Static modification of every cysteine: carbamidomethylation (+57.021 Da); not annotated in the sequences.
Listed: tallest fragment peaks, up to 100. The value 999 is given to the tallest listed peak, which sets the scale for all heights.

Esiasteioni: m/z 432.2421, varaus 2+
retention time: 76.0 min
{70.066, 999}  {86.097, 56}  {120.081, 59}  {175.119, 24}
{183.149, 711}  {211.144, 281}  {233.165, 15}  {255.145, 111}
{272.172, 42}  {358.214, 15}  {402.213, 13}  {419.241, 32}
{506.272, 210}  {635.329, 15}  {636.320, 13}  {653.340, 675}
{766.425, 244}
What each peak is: 175.119 = y_1 +R; 272.172 = y_2 +P; 419.241 = y_3 +F; 506.272 = y_4 +S; 653.340 = y_5 +F; 766.425 = y_6 +L; 211.144 = b_2 +PL; 358.214 = b_3 +F; 255.145 = y_2-NH3; 402.213 = y_3-NH3; 635.329 = y_5-H2O; 636.320 = y_5-NH3; 183.149 = a_2; 70.066 = immonium P; 86.097 = immonium L/I; 120.081 = immonium F
Ranking: {"PLFSFPR": "very strong"}
Theoretical neutral mass: 862.4701 Da
Explained intensity: 100%
Backbone bonds with an ion: 6 of 6
Measured neutral mass: 862.470 Da

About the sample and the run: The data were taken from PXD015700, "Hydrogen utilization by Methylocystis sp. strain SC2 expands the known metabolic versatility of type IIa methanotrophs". The specimen is from Methylocystis hydrogenophila. Proteolysis was carried out with trypsin. The measurements were made on Q Exactive.